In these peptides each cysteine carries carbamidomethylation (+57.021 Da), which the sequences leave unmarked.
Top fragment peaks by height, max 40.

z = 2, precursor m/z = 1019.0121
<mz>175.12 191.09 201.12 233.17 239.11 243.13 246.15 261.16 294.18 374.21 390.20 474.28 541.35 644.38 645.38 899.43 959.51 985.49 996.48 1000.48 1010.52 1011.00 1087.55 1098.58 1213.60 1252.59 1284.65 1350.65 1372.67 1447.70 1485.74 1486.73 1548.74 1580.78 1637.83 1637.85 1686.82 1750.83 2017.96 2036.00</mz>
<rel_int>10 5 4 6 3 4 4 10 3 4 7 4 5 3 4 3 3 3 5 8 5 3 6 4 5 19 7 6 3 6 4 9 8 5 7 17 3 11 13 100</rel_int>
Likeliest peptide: LTELSQLPAYYPYWHR, about even, 60%
What each peak is:
mz,ion
175.12,y1
1010.52,precursor-17^2
1098.58,b10-18
1252.59,y9
1580.78,y12

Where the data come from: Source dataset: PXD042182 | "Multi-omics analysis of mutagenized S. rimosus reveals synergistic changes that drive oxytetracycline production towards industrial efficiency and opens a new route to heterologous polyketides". Taxon: Streptomyces rimosus subsp. rimosus. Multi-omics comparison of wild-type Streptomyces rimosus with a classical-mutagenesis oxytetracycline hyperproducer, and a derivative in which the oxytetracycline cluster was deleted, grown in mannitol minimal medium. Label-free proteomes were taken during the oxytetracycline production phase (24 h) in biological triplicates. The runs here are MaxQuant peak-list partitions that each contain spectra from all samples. The sample: material: cells. enzyme=trypsin. Tandem mass spectra were obtained on Q Exactive HF. Fragments with a clear isotope pattern were recalculated as singly charged ions.